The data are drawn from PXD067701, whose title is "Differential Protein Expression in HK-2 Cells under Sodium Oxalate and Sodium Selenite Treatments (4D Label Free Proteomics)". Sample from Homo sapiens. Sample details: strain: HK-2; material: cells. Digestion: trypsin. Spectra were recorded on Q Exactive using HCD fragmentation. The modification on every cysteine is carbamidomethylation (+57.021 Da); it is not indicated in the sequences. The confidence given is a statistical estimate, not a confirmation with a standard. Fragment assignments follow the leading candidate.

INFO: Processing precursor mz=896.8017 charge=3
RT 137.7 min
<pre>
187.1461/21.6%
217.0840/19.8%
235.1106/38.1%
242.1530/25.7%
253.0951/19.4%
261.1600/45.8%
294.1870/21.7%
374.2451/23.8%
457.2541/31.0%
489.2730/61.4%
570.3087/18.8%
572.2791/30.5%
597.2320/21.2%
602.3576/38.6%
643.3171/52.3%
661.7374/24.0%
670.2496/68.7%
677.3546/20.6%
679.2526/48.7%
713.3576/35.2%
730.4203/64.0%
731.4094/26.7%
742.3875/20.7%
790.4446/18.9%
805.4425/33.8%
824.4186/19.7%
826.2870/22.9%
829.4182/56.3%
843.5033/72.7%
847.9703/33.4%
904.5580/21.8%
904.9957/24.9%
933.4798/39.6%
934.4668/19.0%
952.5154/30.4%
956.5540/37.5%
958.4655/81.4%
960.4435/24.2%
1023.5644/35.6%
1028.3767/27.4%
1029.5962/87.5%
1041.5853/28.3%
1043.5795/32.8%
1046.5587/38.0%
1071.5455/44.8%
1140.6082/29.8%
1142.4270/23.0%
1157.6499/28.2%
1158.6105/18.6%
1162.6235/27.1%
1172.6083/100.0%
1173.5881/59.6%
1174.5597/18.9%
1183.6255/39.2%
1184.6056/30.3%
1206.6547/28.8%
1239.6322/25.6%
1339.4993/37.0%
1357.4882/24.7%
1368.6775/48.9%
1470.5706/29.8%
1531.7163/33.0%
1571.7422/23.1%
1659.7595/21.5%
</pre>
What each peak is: 261.1600 -> y2 +NK; 374.2451 -> y3 +L; 489.2730 -> y4 +D; 602.3576 -> y5 +I; 730.4203 -> y6 +Q; 843.5033 -> y7 +L; 1029.5962 -> y8 +W; 1157.6499 -> y9 +Q; 805.4425 -> b8; 952.5154 -> b9 +F; 1023.5644 -> b10 +A; 1239.6322 -> b12 +TD; 1368.6775 -> b13 +E; 1140.6082 -> y9-NH3; 824.4186 -> y13-H2O 2+
Interpretation: KPGPPWAAFATDEYQWLQIDLNK
Posterior probability: 99%
Monoisotopic mass: 2687.3384 Da
Precursor error: +16.7 ppm
Bond coverage: 13 of 22
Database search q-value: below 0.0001
Source protein: Discoidin, CUB and LCCL domain-containing protein 2 (DCBLD2, Q96PD2)
Residues: 335-357
Organism: Homo sapiens
Neutral mass: 2687.383 Da
Another precursor seems to contribute: HDSEQDNSDNNTIFVQGLGENVTIESVADYFK, charge 4, m/z 897.18; its peaks: 253.0951 -> b2; 294.1870 -> y2; 457.2541 -> y3; 572.2791 -> y4; 597.2320 -> b5; 643.3171 -> y5; 742.3875 -> y6; 829.4182 -> y7; 958.4655 -> y8; 1071.5455 -> y9